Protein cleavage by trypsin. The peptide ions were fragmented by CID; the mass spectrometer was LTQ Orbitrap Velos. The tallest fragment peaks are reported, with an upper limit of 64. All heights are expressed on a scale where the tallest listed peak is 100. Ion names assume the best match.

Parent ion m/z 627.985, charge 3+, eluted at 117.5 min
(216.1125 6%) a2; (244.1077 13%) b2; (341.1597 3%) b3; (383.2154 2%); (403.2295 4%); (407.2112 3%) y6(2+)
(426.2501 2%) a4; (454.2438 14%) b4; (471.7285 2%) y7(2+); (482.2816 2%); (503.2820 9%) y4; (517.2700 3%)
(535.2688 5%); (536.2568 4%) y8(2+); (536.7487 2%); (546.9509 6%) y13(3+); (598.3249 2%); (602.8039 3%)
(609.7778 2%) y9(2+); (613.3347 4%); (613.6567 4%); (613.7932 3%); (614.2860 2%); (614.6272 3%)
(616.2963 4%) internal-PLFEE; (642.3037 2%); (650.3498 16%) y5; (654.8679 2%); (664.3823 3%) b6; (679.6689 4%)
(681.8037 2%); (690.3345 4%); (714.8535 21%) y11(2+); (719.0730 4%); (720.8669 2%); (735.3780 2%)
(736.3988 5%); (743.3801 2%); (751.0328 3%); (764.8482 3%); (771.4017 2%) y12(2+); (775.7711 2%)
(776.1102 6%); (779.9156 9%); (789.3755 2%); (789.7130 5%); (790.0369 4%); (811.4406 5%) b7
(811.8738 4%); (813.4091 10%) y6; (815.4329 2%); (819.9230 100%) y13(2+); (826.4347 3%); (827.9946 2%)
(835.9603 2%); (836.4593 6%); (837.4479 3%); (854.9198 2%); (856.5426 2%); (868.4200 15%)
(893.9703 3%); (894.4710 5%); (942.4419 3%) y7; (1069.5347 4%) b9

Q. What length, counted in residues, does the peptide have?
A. Number of residues: 15.

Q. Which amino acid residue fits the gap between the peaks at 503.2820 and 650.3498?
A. It works out to 147.0678, which fits phenylalanine (F) (residue mass 147.0684).

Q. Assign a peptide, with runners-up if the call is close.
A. GWPLPLFEEYFDQIK
Match confidence: confident
Lower-ranked matches: none